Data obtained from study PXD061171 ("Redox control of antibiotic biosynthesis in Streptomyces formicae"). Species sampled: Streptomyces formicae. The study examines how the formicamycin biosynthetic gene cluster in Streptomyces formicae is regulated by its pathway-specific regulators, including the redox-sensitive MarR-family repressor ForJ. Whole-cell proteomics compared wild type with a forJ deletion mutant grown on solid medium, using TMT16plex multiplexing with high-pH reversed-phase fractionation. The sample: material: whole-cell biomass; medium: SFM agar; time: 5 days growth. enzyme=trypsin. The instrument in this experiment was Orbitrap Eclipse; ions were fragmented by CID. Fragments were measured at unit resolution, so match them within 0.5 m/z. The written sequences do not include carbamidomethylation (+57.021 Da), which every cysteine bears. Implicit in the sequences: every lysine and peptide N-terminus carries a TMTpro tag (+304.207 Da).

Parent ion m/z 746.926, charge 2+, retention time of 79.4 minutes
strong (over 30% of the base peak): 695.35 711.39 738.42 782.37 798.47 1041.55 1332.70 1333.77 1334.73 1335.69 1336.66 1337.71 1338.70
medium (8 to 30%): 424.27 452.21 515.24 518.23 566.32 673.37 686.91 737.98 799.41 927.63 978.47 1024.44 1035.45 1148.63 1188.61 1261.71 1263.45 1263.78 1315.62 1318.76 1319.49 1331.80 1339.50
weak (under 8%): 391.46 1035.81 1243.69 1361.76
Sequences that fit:
1) FNESPVGLLGR 99%
Backbone bonds with an ion: 9 of 10
Protein: TldE/PmbA family protein, Actinobacterial subgroup (KY5_1722, A0A291Q4N7)
Position in protein: 413-423
Order taken from the database: P5-V6
Assigned peaks: 424.27 a1+; 452.21 b1+; 515.24 y5+; 566.32 b2+; 695.35 b3+; 711.39 y7+; 737.98 precursor-H2O++; 782.37 b4+; 798.47 y8+; 799.41 y8+ isotope; 927.63 y9+; 978.47 b6+; 1024.44 y10-NH3+; 1035.45 b7+; 1041.55 y10+; 1148.63 b8+; 1243.69 b9-H2O+; 1261.71 b9+; 1318.76 b10+